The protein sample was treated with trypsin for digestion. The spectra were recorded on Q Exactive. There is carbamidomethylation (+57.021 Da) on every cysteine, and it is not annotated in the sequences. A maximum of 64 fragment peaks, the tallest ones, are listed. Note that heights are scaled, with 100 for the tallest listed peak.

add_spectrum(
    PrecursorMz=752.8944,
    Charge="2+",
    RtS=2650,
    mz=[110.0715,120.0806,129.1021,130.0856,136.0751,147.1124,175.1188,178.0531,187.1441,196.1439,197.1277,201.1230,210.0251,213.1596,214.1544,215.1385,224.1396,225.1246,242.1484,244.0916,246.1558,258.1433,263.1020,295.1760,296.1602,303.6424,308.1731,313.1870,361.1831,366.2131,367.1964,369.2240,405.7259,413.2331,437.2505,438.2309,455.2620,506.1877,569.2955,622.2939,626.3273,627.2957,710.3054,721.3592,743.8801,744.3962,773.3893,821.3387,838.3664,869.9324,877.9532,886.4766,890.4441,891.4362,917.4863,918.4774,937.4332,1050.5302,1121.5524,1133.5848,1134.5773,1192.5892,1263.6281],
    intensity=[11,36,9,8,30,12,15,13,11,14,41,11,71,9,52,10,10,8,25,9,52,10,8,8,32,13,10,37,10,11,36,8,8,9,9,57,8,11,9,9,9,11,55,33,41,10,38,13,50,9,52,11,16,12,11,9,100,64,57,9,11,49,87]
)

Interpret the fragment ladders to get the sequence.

From precursor m/z 752.8944 and charge 2+, the neutral mass comes to 1503.774 Da.

y series, C-terminal residue first, counted from water plus a proton (19.018):
y1 175.1188: +156.1010 = R
y2 246.1558: +71.0370 = A
y3 361.1831: +115.0273 = D
y 710.3054: +349.1223 = a stretch that the mass alone does not identify
y 838.3664: +128.0610 = Q
y 937.4332: +99.0668 = V
y 1050.5302: +113.0970 = L/I
y 1121.5524: +71.0222 = A
y 1192.5892: +71.0368 = A
y 1263.6281: +71.0389 = A
Whole peptide (MH+) minus the last y ion: 241.15 = a gap (could be L/I + Q, in either order)

b ladder, read from the N-terminal end, beginning with a proton (1.007):
b2 242.1484: +241.1411 = a gap (could be L/I + Q, in either order)
b3 313.1870: +71.0386 = A
b5 455.2620: +142.0750 = tentatively A + A

These singly charged ions give only part of the sequence: {241.1411}AAALVQ{349.1223}DAR. Each L may be isoleucine.

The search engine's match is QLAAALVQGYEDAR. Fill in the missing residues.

241.1411: QL, 241.143 by calculation
349.1223: GYE, 349.127 by calculation
Whole peptide: calculated 1503.768 Da, measured 1503.774.

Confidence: almost certain, 99%
Annotated peaks: y8 at 937.4332, y12 at 1263.6281, y9 at 1050.5302, y10 at 1121.5524, b5-NH3 at 438.2309, y6 at 710.3054, a2 at 214.1544, y2 at 246.1558, y7 at 838.3664, y11 at 1192.5892, parent-H2O++ at 743.8801, b3 at 313.1870, b4-NH3 at 367.1964, b3-NH3 at 296.1602, imm Y at 136.0751, b2 at 242.1484, y1 at 175.1188, y7-NH3 at 821.3387, b4-H2O at 366.2131, b2-H2O at 224.1396, y3 at 361.1831, internal LV at 213.1596, b5-H2O at 437.2505, b5 at 455.2620, b3-H2O at 295.1760, b2-NH3 at 225.1246
Probable second peptide in the scan: AVHADGAVLTVSGSVTGLDEVEK, 3+, precursor 752.06. Ions: y1 at 147.1124, b3 at 308.1731, b7 at 622.2939, b8 at 721.3592, y8 at 890.4441